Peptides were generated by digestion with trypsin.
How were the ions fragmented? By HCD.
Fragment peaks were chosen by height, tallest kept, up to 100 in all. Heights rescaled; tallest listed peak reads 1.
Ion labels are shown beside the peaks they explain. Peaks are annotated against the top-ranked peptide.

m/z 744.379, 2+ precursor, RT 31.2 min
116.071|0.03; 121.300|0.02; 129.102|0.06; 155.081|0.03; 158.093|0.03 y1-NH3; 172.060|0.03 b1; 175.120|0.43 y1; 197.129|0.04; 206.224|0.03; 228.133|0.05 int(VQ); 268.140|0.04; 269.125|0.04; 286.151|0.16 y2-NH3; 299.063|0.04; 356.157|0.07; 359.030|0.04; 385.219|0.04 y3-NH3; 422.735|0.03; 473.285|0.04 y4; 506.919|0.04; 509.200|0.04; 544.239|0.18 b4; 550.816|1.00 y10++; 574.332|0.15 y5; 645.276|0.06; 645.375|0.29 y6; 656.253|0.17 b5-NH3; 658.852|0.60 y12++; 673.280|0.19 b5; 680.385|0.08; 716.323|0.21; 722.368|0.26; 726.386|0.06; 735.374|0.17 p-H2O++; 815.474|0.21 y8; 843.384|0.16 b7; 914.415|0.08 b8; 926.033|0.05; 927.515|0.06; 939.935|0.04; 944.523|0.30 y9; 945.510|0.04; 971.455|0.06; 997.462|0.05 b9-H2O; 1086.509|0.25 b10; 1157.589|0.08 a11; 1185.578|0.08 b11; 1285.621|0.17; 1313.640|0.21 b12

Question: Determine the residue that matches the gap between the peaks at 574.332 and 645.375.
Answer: The interval measures 71.043 and matches alanine (A), residue mass 71.037.

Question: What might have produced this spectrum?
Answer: {"[Acetyl]-ETDREAVATAVQR": "99%"}

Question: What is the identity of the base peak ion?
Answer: m/z 550.816 corresponds to y10++, i.e. the last 10 residues (REAVATAVQR), charge 2+.

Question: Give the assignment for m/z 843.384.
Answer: What appears at m/z 843.384 is b7, namely the first 7 residues (ETDREAV), charge 1+.

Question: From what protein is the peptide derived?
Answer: Exocyst complex component 3 (EXOC3, O60645), residues 3 to 15.